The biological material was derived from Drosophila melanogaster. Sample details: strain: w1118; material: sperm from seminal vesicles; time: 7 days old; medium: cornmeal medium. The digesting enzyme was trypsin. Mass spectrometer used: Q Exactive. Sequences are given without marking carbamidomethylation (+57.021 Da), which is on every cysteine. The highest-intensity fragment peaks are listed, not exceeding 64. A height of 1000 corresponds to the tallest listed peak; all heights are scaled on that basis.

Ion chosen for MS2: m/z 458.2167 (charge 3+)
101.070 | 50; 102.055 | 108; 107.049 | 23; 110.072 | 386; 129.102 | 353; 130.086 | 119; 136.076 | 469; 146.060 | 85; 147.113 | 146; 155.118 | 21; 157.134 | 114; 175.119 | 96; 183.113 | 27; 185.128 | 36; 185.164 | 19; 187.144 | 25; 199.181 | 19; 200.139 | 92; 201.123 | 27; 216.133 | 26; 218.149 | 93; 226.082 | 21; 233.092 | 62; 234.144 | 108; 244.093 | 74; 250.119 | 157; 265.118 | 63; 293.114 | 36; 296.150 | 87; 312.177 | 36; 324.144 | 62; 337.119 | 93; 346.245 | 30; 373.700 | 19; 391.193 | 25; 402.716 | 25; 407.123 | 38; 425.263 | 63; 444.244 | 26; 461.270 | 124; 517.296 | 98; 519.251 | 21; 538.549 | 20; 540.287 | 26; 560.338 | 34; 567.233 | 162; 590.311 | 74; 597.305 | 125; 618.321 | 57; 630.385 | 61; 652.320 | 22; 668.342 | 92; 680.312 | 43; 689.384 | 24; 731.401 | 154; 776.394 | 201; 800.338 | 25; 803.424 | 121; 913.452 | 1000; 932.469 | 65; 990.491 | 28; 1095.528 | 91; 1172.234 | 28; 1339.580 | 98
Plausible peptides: {"NYYENEVDKAK": "99%"}
Mass error: -1.7 ppm | Intensity explained: 34% | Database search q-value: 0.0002 | Neutral mass: 1371.628 Da | Residues whose order the peaks leave open: N1-Y2
Ion assignments: E immonium 102.06 | y(1)-H2O 129.10 | y(1)-NH3 130.09 | Y immonium 136.08 | y(1) 147.11 | y(2)-H2O 200.14 | y(2)-NH3 201.12 | y(2) 218.15 | a(2) 250.12 | y(3) 346.25 | y(4)-NH3 444.24 | y(4) 461.27 | y(5) 560.34 | y(6) 689.38 | y(7) 803.42 | y(8) 932.47 | y(9) 1095.53
Probably co-isolated: HWDQISK [z=2] - y(2) 234.14 | b(2) 324.14 | b(4) 567.23 | y(5) 590.31 | b(5) 680.31 | y(6) 776.39